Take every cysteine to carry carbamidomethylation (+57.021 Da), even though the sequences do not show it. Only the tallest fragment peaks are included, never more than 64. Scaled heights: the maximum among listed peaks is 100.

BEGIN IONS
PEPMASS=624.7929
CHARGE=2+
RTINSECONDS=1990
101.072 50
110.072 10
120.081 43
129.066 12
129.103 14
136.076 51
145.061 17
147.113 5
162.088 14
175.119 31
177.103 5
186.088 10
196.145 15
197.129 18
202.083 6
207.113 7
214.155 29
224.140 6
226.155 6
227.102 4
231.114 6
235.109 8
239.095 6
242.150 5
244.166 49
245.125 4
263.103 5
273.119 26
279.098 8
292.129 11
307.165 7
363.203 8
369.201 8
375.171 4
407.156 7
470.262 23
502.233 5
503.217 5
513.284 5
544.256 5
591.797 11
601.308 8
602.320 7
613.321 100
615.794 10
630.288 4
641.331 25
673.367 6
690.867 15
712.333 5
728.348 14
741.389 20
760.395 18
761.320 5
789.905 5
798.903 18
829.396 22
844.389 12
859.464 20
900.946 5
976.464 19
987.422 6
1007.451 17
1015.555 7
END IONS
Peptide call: SGQFTDPFGHR (firm)
Elemental formula: C55H77N17O17
Monoisotopic mass: 1247.5683 Da
Precursor mass error: +2.3 ppm
Bond coverage: 7 of 10
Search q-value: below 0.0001
From protein: Conserved protein glyoxalase and dihydroxybiphenyl dioxygenase domain (FRAAL1590, Q0RQD0)
Measured neutral mass: 1247.571 Da
Assigned peaks:
Imm-Q 101.072
Imm-H 110.072
Imm-F 120.081
b2 145.061
y1 175.119
a3 245.125
b3 273.119
y5^2 307.165
y3 369.201
y9-NH3^2 544.256
y5 613.321
y6 728.348
y7 829.396
y8 976.464

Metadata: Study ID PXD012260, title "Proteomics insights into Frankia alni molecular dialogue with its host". The sample derives from Frankia alni ACN14a. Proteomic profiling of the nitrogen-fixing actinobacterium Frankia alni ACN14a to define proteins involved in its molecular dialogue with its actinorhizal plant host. Sample conditions: strain: ACN14a. The peptides result from digestion with trypsin. Acquisition was done on Q Exactive.